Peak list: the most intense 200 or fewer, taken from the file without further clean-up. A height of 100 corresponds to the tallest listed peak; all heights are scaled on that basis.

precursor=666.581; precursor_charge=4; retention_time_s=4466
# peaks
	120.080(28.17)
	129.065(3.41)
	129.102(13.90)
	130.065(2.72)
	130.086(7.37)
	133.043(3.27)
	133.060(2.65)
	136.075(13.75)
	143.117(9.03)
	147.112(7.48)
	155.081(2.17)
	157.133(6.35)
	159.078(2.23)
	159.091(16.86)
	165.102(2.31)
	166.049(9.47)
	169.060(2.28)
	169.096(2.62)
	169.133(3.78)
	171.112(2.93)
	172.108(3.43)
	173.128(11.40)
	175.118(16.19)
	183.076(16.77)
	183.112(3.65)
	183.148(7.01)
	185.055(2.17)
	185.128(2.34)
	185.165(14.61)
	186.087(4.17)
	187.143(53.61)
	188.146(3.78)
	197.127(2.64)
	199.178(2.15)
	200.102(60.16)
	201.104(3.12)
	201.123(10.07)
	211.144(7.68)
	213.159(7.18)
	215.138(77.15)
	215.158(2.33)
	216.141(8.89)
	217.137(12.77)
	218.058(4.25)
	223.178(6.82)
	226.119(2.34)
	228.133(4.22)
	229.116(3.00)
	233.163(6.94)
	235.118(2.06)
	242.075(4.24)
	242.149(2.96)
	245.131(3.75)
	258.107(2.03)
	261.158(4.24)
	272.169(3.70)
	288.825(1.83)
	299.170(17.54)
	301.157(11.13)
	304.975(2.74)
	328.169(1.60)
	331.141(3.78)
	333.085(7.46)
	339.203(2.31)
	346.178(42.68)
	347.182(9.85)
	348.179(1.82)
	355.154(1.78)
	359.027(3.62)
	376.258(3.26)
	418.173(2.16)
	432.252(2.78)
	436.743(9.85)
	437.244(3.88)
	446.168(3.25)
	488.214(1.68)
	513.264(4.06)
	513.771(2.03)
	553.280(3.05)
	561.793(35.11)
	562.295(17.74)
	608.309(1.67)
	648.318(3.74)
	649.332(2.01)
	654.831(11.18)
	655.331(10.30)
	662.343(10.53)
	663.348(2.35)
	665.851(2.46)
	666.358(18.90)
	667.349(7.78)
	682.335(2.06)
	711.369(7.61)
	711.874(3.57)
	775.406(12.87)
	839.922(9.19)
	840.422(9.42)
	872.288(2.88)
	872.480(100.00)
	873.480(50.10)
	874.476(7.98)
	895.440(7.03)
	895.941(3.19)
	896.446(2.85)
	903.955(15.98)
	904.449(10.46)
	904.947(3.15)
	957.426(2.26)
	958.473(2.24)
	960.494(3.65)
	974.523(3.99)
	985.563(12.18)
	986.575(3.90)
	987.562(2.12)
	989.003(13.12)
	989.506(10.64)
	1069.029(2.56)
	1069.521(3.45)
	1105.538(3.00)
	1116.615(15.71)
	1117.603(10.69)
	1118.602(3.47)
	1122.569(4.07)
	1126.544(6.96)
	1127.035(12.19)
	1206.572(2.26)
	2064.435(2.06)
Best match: AQVLDC[Carbamidomethyl]GLQEQLWPHMESLRPR
ID confidence: confident, 99%
Runners-up: none close
Bonds covered: 15 of 21
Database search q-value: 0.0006
Neutral mass: 2662.295 Da
Order not fixed by the main ion series: A1-Q2, H15-R20
Fragment ions: 133.043 [C(cam) immonium], 159.091 [W immonium], 172.108 [a2], 175.118 [y1], 183.076 [b2-NH3], 200.102 [b2], 201.104 [b2 13C], 272.169 [y2], 299.170 [b3], 331.141 [C[Carbamidomethyl]GL internal], 333.085 [DC[Carbamidomethyl]G internal], 446.168 [LDC[Carbamidomethyl]G internal], 488.214 [VLDC[Carbamidomethyl] internal], 513.264 [y8 2+], 553.280 [y9-NH3 2+], 561.793 [y9 2+], 562.295 [y9 2+ 13C], 654.831 [y10 2+], 655.331 [y10 2+ 13C], 711.369 [y11 2+], 711.874 [y11 2+ 13C], 775.406 [y12 2+], 839.922 [y13 2+], 840.422 [y13 2+ 13C], 895.440 [y14-NH3 2+], 895.941 [y14-NH3 2+ 13C], 896.446 [y14-NH3 2+ 13C2], 903.955 [y14 2+], 904.449 [y14 2+ 13C], 904.947 [y14 2+ 13C2], 960.494 [y15 2+], 989.003 [y16 2+], 989.506 [y16 2+ 13C], 1069.029 [y17 2+], 1105.538 [y9-NH3], 1122.569 [y9], 1126.544 [y18 2+]

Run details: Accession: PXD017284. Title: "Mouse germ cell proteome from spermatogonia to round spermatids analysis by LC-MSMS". Organism: Mus musculus. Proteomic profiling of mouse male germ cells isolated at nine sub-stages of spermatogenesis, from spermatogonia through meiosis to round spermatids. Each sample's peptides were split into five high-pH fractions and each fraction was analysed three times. The sample: material: male germ cells; fraction: fraction 4. The digest was prepared with trypsin. The instrument in this experiment was Q Exactive HF; ions were fragmented by HCD.